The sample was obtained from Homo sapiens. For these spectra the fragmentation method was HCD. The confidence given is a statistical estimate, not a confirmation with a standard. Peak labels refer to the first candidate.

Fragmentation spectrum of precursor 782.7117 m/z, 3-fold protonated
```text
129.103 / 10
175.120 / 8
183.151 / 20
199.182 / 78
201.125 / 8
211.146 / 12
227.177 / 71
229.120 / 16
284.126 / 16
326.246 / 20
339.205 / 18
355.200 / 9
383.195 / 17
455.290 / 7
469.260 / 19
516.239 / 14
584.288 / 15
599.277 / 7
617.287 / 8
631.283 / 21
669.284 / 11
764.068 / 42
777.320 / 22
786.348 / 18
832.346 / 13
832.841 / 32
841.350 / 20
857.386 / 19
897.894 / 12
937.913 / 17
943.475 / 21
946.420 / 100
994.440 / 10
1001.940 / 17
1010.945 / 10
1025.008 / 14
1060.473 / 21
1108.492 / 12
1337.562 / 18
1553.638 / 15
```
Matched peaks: y(1) at 175.120 | internal-PI-28 at 183.151 | a(2) at 199.182 | internal-VE-28 at 201.125 | internal-PI at 211.146 | b(2) at 227.177 | internal-VE at 229.120 | b(3) at 326.246 | internal-PIQ at 339.205 | b(4) at 455.290 | y(3) at 469.260 | y(4) at 584.288 | y(12)^2 at 669.284 | y(14)^2 at 777.320 | y(6) at 786.348 | y(15)-18^2 at 832.346 | y(15)-17^2 at 832.841 | y(15)^2 at 841.350 | y(7) at 857.386 | y(16)^2 at 897.894 | y(17)-17^2 at 937.913 | y(17)^2 at 946.420 | y(8) at 994.440 | y(18)-18^2 at 1001.940 | y(18)^2 at 1010.945 | y(19)^2 at 1060.473 | y(9) at 1108.492 | y(12) at 1337.562 | y(14) at 1553.638
Likeliest peptide: IIVEPIQSEGGDNHASDDFFR [firm]
Modifications: none
Explained intensity: 79%
Protein: 4-aminobutyrate aminotransferase, mitochondrial (ABAT, P80404)
Taxon: Homo sapiens